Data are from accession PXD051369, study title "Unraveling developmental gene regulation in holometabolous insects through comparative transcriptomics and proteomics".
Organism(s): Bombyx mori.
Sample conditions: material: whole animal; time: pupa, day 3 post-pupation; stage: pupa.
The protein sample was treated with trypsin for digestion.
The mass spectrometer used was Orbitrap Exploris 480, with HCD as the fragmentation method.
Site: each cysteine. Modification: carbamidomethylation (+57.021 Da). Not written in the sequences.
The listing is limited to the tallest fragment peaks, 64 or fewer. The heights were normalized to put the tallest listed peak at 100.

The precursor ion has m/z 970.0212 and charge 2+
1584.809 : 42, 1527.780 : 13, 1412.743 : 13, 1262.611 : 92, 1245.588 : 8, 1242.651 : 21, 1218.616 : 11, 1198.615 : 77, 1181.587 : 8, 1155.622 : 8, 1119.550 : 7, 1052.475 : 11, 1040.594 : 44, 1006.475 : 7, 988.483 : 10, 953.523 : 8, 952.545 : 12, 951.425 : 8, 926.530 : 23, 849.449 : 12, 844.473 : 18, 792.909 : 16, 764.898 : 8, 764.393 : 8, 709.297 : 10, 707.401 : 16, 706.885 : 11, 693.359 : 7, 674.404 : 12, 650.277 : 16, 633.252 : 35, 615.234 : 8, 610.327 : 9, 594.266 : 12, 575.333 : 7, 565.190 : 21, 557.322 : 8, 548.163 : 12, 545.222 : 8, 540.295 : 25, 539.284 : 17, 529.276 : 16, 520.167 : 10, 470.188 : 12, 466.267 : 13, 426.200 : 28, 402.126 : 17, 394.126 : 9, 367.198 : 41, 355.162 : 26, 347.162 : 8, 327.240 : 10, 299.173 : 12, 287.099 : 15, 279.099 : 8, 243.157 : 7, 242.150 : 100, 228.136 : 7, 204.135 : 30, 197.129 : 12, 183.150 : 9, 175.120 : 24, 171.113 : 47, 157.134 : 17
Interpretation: GIAIGN[Deamidated]GLSDPVHQLVYGK (0.99)
Matched intensity: 39%
Bonds covered: 12 of 18
Protein: Carboxypeptidase (101740973, A0A8R1WLE0)
Location: 227-245
Protein's organism: Bombyx mori
Residues the ladder does not order: G1-I2, G7-L8, P11-V12, H13-L15, G18-K19
Labelled peaks: y2 (204.135) | y3 (367.198) | y4 (466.267) | y7 (844.473) | y9 (1040.594) | y10 (1155.622) | y11 (1242.651) | y13 (1412.743) | y13^2+ (706.885) | y14 (1527.780) | y14^2+ (764.393) | y15 (1584.809) | y15^2+ (792.909) | y16^2+ (849.449) | b2 (171.113) | b3 (242.150) | int(PVHQL) (575.333) | int(PVHQLV) (674.404) | y14^2+ iso1 (764.898)